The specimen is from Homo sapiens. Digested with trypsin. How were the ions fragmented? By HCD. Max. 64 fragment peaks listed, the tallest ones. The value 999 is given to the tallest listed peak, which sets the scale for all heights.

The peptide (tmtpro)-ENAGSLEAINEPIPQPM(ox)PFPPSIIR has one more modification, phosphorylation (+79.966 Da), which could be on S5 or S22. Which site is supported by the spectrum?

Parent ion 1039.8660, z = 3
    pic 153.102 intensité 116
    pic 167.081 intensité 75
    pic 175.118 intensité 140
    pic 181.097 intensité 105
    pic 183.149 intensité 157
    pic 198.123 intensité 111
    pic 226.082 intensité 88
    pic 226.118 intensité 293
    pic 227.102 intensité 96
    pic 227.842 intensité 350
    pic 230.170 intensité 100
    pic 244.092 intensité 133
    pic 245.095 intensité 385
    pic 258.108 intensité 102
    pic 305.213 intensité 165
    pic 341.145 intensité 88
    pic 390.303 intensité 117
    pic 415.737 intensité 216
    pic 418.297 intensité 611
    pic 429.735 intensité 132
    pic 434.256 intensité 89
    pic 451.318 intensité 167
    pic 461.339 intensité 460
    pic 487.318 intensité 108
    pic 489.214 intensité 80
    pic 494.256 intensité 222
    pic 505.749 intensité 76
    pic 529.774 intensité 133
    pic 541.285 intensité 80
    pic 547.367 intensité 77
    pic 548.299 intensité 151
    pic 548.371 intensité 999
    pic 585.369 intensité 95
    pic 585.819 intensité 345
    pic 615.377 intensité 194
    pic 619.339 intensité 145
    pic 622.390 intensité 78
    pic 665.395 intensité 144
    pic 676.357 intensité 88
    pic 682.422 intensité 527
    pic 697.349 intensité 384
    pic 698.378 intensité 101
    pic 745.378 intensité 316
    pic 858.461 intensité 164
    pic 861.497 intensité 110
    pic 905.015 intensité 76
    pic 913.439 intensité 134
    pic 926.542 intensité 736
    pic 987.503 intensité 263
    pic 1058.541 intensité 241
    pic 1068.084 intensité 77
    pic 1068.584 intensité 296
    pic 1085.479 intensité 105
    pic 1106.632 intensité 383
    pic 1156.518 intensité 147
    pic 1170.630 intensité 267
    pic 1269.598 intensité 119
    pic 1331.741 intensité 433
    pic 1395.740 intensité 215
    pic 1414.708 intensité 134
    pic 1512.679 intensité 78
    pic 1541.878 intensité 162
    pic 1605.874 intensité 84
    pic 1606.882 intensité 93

The modification is on S5: (tmtpro)-ENAGS(ph)LEAINEPIPQPM(ox)PFPPSIIR. With the modification on S5 there is a fit to y10++ at 585.819, y6 at 682.422 and y8 at 926.542; with it on S22 there is not.

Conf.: fairly confident, 90%
Ions assigned: 175.12 is y1; 305.21 is intact tag; 341.15 is int NEP; 434.26 is b1; 489.21 is int PM(ox)PF; 548.30 is b2; 585.37 is y5; 585.82 is y10++; 619.34 is b3; 665.40 is y6-NH3; 676.36 is b4; 682.42 is y6; 698.38 is y12++; 745.38 is b5-H3PO4; 858.46 is b6-H3PO4; 926.54 is y8; 987.50 is b7-H3PO4; 1058.54 is b8-H3PO4; 1085.48 is b7; 1106.63 is y10-CH4SO; 1156.52 is b8; 1170.63 is y10; 1269.60 is b9; 1331.74 is y12-CH4SO; 1395.74 is y12; 1414.71 is b11-H3PO4; 1512.68 is b11; 1541.88 is y14-CH4SO; 1605.87 is y14; 1606.88 is y14 isotope